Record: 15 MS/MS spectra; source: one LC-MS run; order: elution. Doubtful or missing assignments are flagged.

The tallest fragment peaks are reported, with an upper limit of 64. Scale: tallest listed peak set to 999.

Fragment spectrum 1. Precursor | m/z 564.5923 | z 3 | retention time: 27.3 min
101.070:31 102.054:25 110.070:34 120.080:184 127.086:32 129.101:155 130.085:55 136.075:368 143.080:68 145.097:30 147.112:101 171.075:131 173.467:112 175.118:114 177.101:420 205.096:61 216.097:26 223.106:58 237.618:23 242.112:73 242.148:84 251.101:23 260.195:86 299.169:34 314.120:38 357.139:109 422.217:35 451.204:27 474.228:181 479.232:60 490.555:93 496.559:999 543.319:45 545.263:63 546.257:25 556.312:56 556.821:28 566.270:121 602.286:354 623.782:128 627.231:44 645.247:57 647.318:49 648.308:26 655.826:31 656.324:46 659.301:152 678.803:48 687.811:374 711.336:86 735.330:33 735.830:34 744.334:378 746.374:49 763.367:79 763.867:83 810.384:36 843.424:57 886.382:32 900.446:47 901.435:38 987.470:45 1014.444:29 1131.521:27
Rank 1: GFP[+15.9949]GADGSSGP[+15.9949]KGAP[+15.9949]GER, 0.75
Fragment annotation: 496.559 = y16+++; 177.101 = a2; 744.334 = y16++; 687.811 = y15++; 602.286 = y6; 120.080 = immonium F; 474.228 = y4; 659.301 = y14++; 171.075 = internal-P[+15.9949]G; 623.782 = y13++; 566.270 = y12++; 175.118 = y1; 357.139 = internal-P[+15.9949]GAD; 242.148 = internal-P[+15.9949]K; 242.112 = internal-P[+15.9949]GA; 143.080 = internal-P[+15.9949]G-CO; 545.263 = y5; 205.096 = b2; 843.424 = y8; 678.803 = y15-H2O++; 900.446 = y9; 987.470 = y10; 422.217 = y8++; 299.169 = internal-GP[+15.9949]K; 735.830 = y16-H2O++ isotope; 735.330 = y16-H2O++; 1131.521 = y12; 102.054 = immonium E; 237.618 = y4++

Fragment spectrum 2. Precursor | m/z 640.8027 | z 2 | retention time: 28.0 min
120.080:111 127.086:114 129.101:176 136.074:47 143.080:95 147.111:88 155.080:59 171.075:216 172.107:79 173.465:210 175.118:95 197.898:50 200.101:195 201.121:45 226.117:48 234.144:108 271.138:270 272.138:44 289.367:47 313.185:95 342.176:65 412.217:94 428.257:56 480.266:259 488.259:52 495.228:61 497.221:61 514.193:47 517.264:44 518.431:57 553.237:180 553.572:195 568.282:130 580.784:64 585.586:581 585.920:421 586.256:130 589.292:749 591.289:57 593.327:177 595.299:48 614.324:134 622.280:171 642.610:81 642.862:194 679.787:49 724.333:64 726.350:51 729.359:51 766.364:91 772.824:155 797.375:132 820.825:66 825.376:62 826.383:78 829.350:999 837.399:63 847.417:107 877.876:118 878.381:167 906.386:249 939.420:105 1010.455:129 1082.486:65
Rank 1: [+43.0058]-GVAANTEDPHAR, 0.75
Fragment annotation: 271.138 = b3; 480.266 = y4; 200.101 = b2; 1010.455 = y9; 939.420 = y8; 175.118 = y1; 172.107 = a2; 342.176 = b4; 724.333 = y6; 825.376 = y7; 497.221 = y9-NH3++; 595.299 = y5

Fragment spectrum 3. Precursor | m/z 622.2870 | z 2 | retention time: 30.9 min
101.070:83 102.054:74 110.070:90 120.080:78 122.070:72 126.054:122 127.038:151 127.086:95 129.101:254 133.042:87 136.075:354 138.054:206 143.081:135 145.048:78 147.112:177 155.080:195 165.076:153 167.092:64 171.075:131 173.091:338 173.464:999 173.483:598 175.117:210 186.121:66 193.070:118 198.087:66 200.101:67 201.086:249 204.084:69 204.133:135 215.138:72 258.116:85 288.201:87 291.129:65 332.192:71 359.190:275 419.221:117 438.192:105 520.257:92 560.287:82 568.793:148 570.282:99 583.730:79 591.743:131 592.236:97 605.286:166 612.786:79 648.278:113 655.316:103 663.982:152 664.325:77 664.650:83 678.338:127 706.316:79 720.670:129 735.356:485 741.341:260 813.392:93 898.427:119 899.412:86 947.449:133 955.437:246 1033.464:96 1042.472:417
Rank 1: AESGYGSESSLR as its M+1 isotope, 0.99
Modifications: none; Backbone bonds with an ion: 7 of 11; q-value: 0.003
Fragment annotation: 735.356 = y7; 1042.472 = y10; 136.075 = immonium Y; 173.091 = a2; 201.086 = b2; 955.437 = y9; 175.117 = y1; 678.338 = y6; 898.427 = y8; 288.201 = y2; 102.054 = immonium E

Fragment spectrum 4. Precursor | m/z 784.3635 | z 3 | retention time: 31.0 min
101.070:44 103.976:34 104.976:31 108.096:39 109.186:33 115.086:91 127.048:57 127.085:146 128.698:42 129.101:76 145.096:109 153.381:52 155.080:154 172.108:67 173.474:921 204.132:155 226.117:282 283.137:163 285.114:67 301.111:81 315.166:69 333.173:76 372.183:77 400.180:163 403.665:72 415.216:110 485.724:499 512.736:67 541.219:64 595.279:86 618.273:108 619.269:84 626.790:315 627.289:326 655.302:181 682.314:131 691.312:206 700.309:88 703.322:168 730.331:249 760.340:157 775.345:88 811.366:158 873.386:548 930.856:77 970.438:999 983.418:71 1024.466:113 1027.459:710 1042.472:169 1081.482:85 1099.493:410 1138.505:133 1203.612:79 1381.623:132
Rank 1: unidentified

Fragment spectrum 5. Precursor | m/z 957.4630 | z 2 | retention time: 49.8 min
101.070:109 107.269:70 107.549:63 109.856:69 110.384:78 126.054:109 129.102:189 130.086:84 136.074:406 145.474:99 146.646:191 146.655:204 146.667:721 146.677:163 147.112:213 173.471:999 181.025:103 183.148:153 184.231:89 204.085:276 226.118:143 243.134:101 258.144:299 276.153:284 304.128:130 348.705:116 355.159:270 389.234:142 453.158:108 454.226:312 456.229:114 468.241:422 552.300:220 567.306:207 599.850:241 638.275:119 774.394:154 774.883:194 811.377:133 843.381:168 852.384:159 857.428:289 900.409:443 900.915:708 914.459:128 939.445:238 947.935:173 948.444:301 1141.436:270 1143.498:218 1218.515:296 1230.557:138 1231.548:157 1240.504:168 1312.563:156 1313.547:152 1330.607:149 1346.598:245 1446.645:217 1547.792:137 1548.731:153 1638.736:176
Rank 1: LPQEVKDEYGSDYIEK as its M+1 isotope, 0.99
Modifications: none; Backbone bonds with an ion: 9 of 15; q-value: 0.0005
Fragment annotation: 900.915 = y15++ isotope; 900.409 = y15++; 468.241 = b4; 136.074 = immonium Y; 454.226 = internal-PQEV; 948.444 = parent-NH3++; 258.144 = y2-H2O; 1218.515 = y10; 276.153 = y2; 355.159 = internal-PQE; 1346.598 = y11; 552.300 = y4; 147.112 = y1; 567.306 = b5; 129.102 = y1-H2O; 947.935 = parent-H2O++; 843.381 = y14-NH3++; 183.148 = a2; 389.234 = y3; 811.377 = y7; 101.070 = immonium Q; 130.086 = y1-NH3

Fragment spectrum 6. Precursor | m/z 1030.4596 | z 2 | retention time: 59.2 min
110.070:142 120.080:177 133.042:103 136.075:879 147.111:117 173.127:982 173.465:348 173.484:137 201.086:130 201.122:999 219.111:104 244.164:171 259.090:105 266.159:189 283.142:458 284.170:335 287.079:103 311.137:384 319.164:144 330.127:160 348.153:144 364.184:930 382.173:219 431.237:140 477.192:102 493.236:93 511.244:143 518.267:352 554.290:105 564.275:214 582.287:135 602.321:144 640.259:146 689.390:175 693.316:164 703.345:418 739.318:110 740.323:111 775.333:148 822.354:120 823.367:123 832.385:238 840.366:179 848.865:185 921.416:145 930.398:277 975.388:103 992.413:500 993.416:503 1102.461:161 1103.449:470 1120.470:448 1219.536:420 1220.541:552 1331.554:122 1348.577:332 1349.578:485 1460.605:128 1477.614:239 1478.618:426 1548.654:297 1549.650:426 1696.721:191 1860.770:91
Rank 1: no reliable match

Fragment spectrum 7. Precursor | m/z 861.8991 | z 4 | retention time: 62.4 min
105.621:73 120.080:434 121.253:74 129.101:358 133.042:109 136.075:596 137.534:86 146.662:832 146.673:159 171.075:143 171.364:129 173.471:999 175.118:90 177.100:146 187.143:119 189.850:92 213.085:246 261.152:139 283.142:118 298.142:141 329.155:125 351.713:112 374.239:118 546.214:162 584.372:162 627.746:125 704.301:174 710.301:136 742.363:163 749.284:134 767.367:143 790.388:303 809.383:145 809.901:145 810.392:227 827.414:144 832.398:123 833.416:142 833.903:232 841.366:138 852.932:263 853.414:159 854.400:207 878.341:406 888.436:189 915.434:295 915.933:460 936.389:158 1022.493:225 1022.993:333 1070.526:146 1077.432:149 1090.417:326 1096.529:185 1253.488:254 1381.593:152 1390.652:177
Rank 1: DGRPYC[+57.0215]EPDYFTLYSPHC[+57.0215]AQC[+57.0215]NKPILNK as its M+1 isotope, 0.90
Modifications: carbamidomethylation on C6, carbamidomethylation on C18 and carbamidomethylation on C21; Backbone bonds with an ion: 11 of 27; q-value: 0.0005
Fragment annotation: 136.075 = immonium Y; 915.933 = y15++ isotope; 120.080 = immonium F; 878.341 = b7; 129.101 = y1-H2O; 1022.993 = y17++ isotope; 1090.417 = b9; 790.388 = y13++; 915.434 = y15++; 1253.488 = b10; 833.903 = y14++; 1022.493 = y17++; 584.372 = y5; 261.152 = y2; 329.155 = b3; 374.239 = y3; 133.042 = immonium C(cam)

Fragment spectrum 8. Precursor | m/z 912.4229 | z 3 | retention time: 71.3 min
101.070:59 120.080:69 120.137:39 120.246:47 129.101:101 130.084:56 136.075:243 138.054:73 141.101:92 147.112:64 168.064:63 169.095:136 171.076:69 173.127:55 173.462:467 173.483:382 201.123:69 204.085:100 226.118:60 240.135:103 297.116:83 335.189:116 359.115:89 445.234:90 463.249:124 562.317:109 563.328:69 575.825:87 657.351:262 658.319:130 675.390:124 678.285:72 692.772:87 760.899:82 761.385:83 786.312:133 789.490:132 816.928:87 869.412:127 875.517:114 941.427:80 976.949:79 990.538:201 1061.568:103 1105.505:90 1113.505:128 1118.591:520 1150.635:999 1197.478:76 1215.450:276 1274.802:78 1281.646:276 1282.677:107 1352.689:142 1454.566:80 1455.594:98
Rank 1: N[+0.9840]HNAQGYADQDPAAYGADSLLVQTSK, 0.65; else NHN[+0.9840]AQGYADQDPAAYGADSLLVQTSK, 0.25; else NHNAQ[+0.9840]GYADQDPAAYGADSLLVQTSK, 0.05
Fragment annotation (top candidate): 1118.591 = y11; 1281.646 = y12; 1215.450 = b11; 136.075 = immonium Y; 990.538 = y9; 1352.689 = y13; 786.312 = b7; 675.390 = y6; 463.249 = y4; 335.189 = y3; 875.517 = y8; 562.317 = y5; 1061.568 = y10; 129.101 = y1-H2O; 445.234 = y4-H2O; 359.115 = internal-DQD; 760.899 = y15++; 1454.566 = b14; 1197.478 = b11-H2O; 147.112 = y1; 101.070 = immonium Q; 130.084 = y1-NH3

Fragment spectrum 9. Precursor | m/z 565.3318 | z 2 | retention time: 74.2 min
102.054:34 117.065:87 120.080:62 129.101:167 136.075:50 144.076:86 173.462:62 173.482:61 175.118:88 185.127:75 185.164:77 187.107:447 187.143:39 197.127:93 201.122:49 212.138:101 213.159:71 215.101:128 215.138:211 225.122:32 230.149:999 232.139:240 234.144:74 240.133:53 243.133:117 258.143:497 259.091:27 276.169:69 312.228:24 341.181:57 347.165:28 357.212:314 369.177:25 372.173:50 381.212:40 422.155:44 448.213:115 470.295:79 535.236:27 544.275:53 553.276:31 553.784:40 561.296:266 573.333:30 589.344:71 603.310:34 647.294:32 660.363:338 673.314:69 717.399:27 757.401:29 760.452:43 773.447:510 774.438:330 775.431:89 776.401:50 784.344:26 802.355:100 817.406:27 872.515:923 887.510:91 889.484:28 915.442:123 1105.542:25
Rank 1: [+57.0215]-SIVLVLTDGR, 0.65
Fragment annotation: 230.149 = a2; 872.515 = y8; 773.447 = y7; 258.143 = b2; 660.363 = y6; 357.212 = b3; 561.296 = y5; 232.139 = y2; 215.138 = internal-LT; 448.213 = y4; 197.127 = internal-LT-H2O; 175.118 = y1; 117.065 = a1; 470.295 = b4; 185.164 = internal-IV-CO; 213.159 = internal-IV; 240.133 = b2-H2O; 544.275 = y5-NH3; 187.143 = internal-LT-CO; 347.165 = y3; 312.228 = internal-VLV

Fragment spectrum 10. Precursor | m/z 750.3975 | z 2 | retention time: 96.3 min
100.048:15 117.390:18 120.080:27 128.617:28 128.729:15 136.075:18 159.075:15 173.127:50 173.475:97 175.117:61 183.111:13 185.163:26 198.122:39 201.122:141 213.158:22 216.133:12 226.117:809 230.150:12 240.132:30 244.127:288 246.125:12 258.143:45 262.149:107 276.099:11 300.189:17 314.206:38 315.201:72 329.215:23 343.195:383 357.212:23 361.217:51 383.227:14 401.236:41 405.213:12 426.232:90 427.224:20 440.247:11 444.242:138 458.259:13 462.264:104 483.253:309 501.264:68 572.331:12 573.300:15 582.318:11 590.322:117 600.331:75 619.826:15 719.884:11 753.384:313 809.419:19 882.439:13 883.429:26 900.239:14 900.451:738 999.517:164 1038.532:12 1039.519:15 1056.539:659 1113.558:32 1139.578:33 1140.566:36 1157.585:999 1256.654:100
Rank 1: [+43.0058]-SLVTGVFYQTVSR, 0.90
Modifications: carbamylation on the N-terminus; Backbone bonds with an ion: 11 of 12; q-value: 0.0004
Fragment annotation: 1157.585 = y10; 226.117 = b2-H2O; 900.451 = y7; 1056.539 = y9; 343.195 = b3; 753.384 = y6; 483.253 = b5-H2O; 244.127 = b2; 999.517 = y8; 201.122 = internal-VT; 444.242 = b4; 590.322 = y5; 262.149 = y2; 462.264 = y4; 1256.654 = y11; 426.232 = b4-H2O; 600.331 = b6; 315.201 = a3; 501.264 = b5; 175.117 = y1; 361.217 = y3; 173.127 = internal-VT-CO; 258.143 = internal-VTG; 314.206 = internal-LVT; 1140.566 = y10-NH3; 240.132 = internal-VTG-H2O; 120.080 = immonium F; 883.429 = y7-NH3; 185.163 = internal-LV-CO; 357.212 = internal-VTGV; 213.158 = internal-LV; 136.075 = immonium Y; 573.300 = y5-NH3; 1039.519 = y9-NH3; 619.826 = y11-H2O++; 159.075 = internal-TG; 882.439 = y7-H2O; 183.111 = internal-VT-H2O; 216.133 = a2; 405.213 = internal-TGVF; 582.318 = b6-H2O

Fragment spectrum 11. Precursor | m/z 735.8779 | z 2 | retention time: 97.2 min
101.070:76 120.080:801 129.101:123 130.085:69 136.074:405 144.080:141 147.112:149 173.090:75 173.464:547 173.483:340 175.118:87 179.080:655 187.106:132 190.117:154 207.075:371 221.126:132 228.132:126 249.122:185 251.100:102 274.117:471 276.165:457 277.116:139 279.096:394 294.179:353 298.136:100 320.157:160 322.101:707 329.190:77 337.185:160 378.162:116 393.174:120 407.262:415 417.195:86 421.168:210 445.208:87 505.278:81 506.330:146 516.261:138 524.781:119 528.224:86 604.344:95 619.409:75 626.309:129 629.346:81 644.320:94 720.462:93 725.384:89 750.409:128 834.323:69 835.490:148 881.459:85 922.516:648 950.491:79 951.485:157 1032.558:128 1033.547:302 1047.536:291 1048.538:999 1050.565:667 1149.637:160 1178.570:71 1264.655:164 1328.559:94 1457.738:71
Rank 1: [+43.0058]-YDVQSDTLVLFK, 0.85
Modifications: carbamylation on the N-terminus; Backbone bonds with an ion: 11 of 11; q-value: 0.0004
Fragment annotation: 120.080 = immonium F; 322.101 = b2; 1050.565 = y9; 179.080 = a1; 922.516 = y8; 407.262 = y3; 136.074 = immonium Y; 207.075 = b1; 294.179 = y2; 1033.547 = y9-NH3; 421.168 = b3; 1264.655 = y11; 1149.637 = y10; 147.112 = y1; 835.490 = y7; 506.330 = y4; 1032.558 = y9-H2O; 228.132 = internal-VQ; 129.101 = y1-H2O; 393.174 = a3; 720.462 = y6; 417.195 = internal-SDTL; 101.070 = immonium Q; 619.409 = y5; 834.323 = b7-H2O; 130.085 = y1-NH3

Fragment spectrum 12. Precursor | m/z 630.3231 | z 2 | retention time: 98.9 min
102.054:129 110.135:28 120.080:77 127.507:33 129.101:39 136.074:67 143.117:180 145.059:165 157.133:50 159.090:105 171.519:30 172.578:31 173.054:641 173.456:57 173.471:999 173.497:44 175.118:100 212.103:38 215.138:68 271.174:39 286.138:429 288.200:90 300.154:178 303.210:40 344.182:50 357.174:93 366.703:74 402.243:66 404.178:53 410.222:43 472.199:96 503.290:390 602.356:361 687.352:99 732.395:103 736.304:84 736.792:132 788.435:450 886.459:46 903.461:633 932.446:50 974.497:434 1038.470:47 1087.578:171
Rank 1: [+43.0058]-ELADWVTNLR, 0.90
Modifications: carbamylation on the N-terminus; Backbone bonds with an ion: 9 of 9; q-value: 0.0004
Fragment annotation: 173.054 = b1; 903.461 = y7; 788.435 = y6; 974.497 = y8; 286.138 = b2; 503.290 = y4; 602.356 = y5; 300.154 = internal-LAD; 1087.578 = y9; 145.059 = a1; 102.054 = immonium E; 159.090 = immonium W; 175.118 = y1; 472.199 = b4; 357.174 = b3; 288.200 = y2; 402.243 = y3; 271.174 = y2-NH3

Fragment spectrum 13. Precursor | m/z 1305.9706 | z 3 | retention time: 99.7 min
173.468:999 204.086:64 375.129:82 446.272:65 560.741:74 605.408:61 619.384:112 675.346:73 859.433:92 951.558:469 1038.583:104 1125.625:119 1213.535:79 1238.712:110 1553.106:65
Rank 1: LTFQNAPSPQEFNEGDDADIIC[+57.0215]DVISSPPPTIIWK as its M+1 isotope, 0.60
Fragment annotation: 951.558 = y8; 1125.625 = y10; 1238.712 = y11; 1038.583 = y9; 859.433 = b8; 375.129 = internal-C[+57.0215]DV; 675.346 = b6; 446.272 = y3

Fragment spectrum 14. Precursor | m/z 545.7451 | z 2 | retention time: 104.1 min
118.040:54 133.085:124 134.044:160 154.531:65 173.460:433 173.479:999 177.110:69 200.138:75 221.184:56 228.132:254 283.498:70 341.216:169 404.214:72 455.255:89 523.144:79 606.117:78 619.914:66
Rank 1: [+43.0058]-ALLNLC[+57.0215]GGDD, 0.85
Modifications: carbamylation on the N-terminus and carbamidomethylation on C6; Backbone bonds with an ion: 5 of 9; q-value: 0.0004
Fragment annotation: 228.132 = b2; 341.216 = b3; 134.044 = y1; 455.255 = b4; 523.144 = y5; 200.138 = a2

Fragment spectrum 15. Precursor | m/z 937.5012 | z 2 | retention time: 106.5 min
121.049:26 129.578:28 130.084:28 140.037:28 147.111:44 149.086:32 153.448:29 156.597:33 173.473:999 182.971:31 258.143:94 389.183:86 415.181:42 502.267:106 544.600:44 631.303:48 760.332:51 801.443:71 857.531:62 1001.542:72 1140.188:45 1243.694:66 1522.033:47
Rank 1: [+43.0058]-LTMLEELSLAENQLVK, 0.40
Fragment annotation: 502.267 = b4; 258.143 = b2; 389.183 = b3; 1001.542 = y9; 801.443 = y7; 1243.694 = y11; 631.303 = b5; 147.111 = y1; 130.084 = y1-NH3

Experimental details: Source organism: Labeo rohita. Conditions of this sample: material: intestine tissue; treatment: vehicle (PBS injection); time: 48 hours post infection. Digestion of the proteins employed trypsin. Acquisition details: instrument Orbitrap Fusion, fragmentation HCD.